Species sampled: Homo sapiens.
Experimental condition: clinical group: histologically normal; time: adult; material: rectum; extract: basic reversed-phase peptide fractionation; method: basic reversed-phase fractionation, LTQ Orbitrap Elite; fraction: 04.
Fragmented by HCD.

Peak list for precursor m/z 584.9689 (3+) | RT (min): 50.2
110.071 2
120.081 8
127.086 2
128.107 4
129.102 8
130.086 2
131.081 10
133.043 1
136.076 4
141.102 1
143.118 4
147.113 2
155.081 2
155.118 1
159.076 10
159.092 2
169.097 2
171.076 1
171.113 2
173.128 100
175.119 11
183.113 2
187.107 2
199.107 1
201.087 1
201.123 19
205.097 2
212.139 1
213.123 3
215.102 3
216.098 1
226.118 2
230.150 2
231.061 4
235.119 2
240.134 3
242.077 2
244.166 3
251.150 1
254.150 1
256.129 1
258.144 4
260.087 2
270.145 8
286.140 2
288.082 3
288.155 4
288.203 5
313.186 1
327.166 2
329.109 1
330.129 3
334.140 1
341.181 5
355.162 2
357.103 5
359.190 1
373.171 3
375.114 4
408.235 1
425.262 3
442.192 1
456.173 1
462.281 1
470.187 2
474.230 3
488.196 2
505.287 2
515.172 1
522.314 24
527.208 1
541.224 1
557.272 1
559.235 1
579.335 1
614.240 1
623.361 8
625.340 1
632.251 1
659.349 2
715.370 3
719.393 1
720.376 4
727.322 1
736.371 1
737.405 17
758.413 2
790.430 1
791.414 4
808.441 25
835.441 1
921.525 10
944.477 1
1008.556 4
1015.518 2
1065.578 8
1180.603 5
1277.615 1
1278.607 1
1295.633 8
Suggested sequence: SISAVDN(+0.98)GSLANTPHLR (99%)
Modified residues: deamidation on N7 | Precursor mass error: +2.6 ppm | Explained intensity: 78% | Bond coverage: 15 of 16 | Species: Homo sapiens | Order taken from the database: S1-I2
Peaks accounted for: {"173.128": "a(2)+", "808.441": "y(7)+", "522.314": "y(4)+", "201.123": "b(2)+", "737.405": "y(6)+", "175.119": "y(1)+", "159.076": "int(SA)", "131.081": "int(SA-CO)", "921.525": "y(8)+", "270.145": "b(3)-H2O+", "623.361": "y(5)+", "1295.633": "y(12)+", "1065.578": "y(10)+", "341.181": "b(4)-H2O+", "288.203": "y(2)+", "1180.603": "y(11)+", "288.155": "b(3)+", "143.118": "int(AV-CO)", "375.114": "int(DN(+0.98)GS)", "231.061": "int(DN(+0.98))", "258.144": "int(SAV)", "791.414": "y(7)-NH3+", "1008.556": "y(9)+", "720.376": "y(6)-NH3+", "240.134": "int(SAV-H2O)", "425.262": "y(3)+", "215.102": "int(VD)", "288.082": "int(DN(+0.98)G)", "330.129": "int(VDN(+0.98))", "373.171": "int(SAVD)", "505.287": "y(4)-NH3+", "260.087": "int(N(+0.98)GS)", "110.071": "imm H", "242.077": "int(N(+0.98)GS-H2O)", "286.140": "int(AVD)", "183.113": "b(2)-H2O+", "187.107": "int(VD-CO)", "235.119": "int(PH)", "171.113": "int(AV)", "251.150": "int(HL)", "359.190": "b(4)+", "216.098": "int(NT)", "1278.607": "y(12)-NH3+", "790.430": "y(7)-H2O+", "719.393": "y(6)-H2O+", "1277.615": "y(12)-H2O+", "727.322": "b(8)-H2O+", "408.235": "y(3)-NH3+", "199.107": "int(TP)"}